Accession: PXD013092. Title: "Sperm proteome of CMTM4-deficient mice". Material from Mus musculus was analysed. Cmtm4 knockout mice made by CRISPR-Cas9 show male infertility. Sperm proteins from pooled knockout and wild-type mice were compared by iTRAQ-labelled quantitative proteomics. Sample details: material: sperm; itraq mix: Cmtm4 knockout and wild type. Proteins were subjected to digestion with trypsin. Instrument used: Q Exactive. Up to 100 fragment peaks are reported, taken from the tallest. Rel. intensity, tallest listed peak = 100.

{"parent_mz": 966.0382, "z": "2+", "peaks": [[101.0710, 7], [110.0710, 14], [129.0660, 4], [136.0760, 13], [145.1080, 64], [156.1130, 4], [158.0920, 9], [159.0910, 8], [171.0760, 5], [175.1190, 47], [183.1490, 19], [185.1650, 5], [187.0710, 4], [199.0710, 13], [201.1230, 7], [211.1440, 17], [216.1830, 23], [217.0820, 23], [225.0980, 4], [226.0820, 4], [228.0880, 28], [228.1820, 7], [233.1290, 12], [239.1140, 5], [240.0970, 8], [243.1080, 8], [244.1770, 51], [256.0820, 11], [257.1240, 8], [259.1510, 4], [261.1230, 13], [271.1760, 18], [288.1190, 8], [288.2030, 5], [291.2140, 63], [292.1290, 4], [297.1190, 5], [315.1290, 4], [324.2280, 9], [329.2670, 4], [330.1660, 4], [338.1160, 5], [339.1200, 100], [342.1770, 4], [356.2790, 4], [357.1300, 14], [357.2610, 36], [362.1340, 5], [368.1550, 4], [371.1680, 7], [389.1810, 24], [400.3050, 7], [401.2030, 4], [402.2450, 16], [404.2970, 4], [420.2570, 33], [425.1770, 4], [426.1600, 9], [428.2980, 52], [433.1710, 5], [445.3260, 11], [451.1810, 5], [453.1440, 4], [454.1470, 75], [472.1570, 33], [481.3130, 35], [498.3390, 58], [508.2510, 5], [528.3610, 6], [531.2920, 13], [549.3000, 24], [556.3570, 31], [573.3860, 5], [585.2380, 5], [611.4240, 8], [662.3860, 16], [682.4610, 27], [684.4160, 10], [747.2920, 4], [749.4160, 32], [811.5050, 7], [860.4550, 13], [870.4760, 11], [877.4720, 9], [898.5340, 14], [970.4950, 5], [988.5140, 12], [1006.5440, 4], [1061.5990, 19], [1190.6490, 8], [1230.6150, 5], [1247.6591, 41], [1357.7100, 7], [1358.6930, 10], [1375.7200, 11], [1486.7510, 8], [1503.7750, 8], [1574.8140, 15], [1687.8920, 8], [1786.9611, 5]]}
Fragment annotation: {"145.1080": "cleaved tag", "498.3390": "y4", "428.2980": "b3", "244.1770": "b1", "175.1190": "y1", "1247.6591": "y11", "357.2610": "b2", "481.3130": "y4-NH3", "556.3570": "b4", "682.4610": "y6", "216.1830": "a1", "1061.5990": "y9", "271.1760": "y2-NH3", "1574.8140": "y14", "898.5340": "y8", "136.0760": "Y immonium", "870.4760": "b7", "1375.7200": "y12", "1358.6930": "y12-NH3", "684.4160": "b5", "324.2280": "internal IPI", "158.0920": "y1-NH3", "288.1190": "internal SEA", "1687.8920": "y15", "1190.6490": "y10", "1486.7510": "y13-NH3", "611.4240": "y5", "1503.7750": "y13", "101.0710": "Q immonium", "400.3050": "a3", "811.5050": "y7", "1357.7100": "y12-H2O", "528.3610": "a4", "288.2030": "y2", "297.1190": "internal QGE-H2O", "451.1810": "internal YSEA", "315.1290": "internal QGE", "329.2670": "a2", "401.2030": "internal SEAI"}
Suggested sequence: (+144.10)-VLAQQGEYSEAIPILR
Certainty: 0.99
Also possible: none
PTMs: an iTRAQ 4-plex tag on the N-terminus | Formula: C84[13C]3H143N22[15N]O26 | Error: -1.4 ppm | Source protein: Peptidyl-prolyl cis-trans isomerase FKBP8 (Fkbp8, O35465) | Taxon: Mus musculus | Precursor neutral mass: 1930.062 Da | Order not shown by the fragments: P13-I14